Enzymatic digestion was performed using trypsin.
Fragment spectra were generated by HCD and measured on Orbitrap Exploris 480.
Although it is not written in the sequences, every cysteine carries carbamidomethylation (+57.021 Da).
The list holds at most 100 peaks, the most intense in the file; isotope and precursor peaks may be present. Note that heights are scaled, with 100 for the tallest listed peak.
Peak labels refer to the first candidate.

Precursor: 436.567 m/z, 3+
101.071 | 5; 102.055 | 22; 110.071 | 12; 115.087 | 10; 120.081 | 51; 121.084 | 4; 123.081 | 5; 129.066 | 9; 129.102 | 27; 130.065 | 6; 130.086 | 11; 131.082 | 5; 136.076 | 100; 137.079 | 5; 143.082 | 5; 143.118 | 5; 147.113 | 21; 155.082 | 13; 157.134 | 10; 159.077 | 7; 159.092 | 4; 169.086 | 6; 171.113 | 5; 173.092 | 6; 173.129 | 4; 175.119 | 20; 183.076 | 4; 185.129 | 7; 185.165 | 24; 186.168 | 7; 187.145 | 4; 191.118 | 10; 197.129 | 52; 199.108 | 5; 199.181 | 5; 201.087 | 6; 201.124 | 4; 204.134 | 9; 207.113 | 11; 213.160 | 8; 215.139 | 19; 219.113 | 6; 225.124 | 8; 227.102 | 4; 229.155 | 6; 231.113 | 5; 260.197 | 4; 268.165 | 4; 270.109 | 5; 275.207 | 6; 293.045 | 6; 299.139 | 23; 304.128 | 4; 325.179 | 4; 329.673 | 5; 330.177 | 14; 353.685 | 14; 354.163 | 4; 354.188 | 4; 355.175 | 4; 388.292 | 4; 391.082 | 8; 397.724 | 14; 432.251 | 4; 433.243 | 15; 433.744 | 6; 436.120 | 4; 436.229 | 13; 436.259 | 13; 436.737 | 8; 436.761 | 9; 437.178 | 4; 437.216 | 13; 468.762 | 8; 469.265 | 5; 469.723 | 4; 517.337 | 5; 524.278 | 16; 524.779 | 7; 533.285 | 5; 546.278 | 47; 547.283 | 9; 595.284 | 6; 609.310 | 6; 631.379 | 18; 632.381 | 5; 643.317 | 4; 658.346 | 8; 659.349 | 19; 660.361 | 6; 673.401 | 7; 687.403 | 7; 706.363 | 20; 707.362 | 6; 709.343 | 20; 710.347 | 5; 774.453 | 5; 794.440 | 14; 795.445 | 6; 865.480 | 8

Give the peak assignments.
147.11 [y1] | 275.21 [y2] | 388.29 [y3] | 517.34 [y4] | 631.38 [y5] | 794.44 [y6] | 397.72 [y6^2+] | 865.48 [y7] | 433.24 [y7^2+] | 468.76 [y8^2+] | 533.29 [y9^2+] | 129.10 [y1-H2O] | 130.09 [y1-NH3] | 524.28 [y9-H2O^2+] | 225.12 [b2-H2O] | 354.16 [b3-H2O] | 102.06 [a1] | 215.14 [a2] | 136.08 [Imm-Y] | 137.08 [Imm-Y M+1] | 433.74 [y7^2+ M+1] | 469.27 [y8^2+ M+1] | 524.78 [y9-H2O^2+ M+1] | 632.38 [y5 M+1] | 795.45 [y6 M+1]

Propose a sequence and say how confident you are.
1. EIEAAYNELKK, 99%

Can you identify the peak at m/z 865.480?
Peak at m/z 865.480, assigned y7: the last 7 residues (AYNELKK), charge 1+.

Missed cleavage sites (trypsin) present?
Yes: after K10 (1 in all).

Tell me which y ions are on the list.
y1, y2, y3, y4, y5, y6, y7, y8 and y9.

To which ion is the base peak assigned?
The ion Imm-Y gives the peak at m/z 136.076; it corresponds to the immonium ion of tyrosine.